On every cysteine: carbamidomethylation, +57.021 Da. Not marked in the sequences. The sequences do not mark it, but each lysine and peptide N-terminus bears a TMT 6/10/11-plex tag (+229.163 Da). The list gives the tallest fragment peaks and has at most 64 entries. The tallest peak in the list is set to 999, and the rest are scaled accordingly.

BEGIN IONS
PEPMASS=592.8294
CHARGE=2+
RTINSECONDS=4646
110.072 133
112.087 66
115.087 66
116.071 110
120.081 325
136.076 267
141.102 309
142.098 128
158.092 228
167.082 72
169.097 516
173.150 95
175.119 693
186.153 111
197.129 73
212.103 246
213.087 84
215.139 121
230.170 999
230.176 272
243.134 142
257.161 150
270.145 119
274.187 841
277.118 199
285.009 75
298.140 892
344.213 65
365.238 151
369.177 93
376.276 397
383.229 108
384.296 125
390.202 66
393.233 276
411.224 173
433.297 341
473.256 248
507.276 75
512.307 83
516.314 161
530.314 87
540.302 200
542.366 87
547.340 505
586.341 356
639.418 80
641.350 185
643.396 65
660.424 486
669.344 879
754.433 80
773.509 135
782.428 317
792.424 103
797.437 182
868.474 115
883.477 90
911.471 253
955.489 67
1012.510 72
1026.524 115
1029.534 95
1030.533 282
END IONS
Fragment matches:
m/z 175.119: y1
m/z 274.187: y2
m/z 516.314: y4
m/z 792.424: y6
m/z 393.233: b1
m/z 540.302: b2
m/z 669.344: b3
m/z 782.428: b4
m/z 911.471: b5
m/z 158.092: y1-NH3
m/z 257.161: y2-NH3
m/z 365.238: a1
m/z 512.307: a2
m/z 641.350: a3
m/z 754.433: a4
m/z 883.477: a5
m/z 390.202: internal-FEL
m/z 112.087: imm(R-NH3)
m/z 120.081: imm(F)
m/z 136.076: imm(Y)
m/z 230.170: whole tag
Proposed peptide: YFELEVR
Estimated probability: 0.99
Chemical formula: C53[13C]4H86N11[15N]O15
Calculated monoisotopic mass: 1183.6440 Da
Intensity explained: 44%
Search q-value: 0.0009
Taxon: Homo sapiens
Residues the ladder does not order: none

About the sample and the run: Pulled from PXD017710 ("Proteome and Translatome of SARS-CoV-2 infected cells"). This sample is of Homo sapiens origin. Recorded for this sample: run type: fraction series; material: cells; fraction: 3. Protease used: trypsin. Acquired on Q Exactive HF with HCD.